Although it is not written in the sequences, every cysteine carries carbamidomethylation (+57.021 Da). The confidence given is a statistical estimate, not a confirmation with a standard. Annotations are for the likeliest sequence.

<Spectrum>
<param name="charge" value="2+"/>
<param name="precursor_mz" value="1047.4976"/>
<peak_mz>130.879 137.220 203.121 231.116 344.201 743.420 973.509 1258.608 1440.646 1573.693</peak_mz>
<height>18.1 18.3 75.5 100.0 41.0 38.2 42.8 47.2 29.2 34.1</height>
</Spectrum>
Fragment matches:
203.121	a2
231.116	b2
344.201	b3
743.420	y7
973.509	y9
1258.608	y12-CH4SO
Sequence: MVILDEADSM[Oxidation]TEGAQQALR
Estimated probability: 0.60
Next best: none
Neutral mass: 2092.981 Da

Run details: Species listed for the study: Spodoptera frugiperda and Trichoplusia ni. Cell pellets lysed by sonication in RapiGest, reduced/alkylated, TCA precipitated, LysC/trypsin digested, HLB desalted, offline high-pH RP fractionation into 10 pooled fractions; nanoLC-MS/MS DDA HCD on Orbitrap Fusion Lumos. The sample: strain: High Five; material: cells; extract: tryptic peptides, high pH reversed-phase prefractionated; method: MaxQuant Andromeda peak list, HCD FTMS. Protein digestion was performed with trypsin. Charge deconvolution was applied to those fragments whose charge was readable.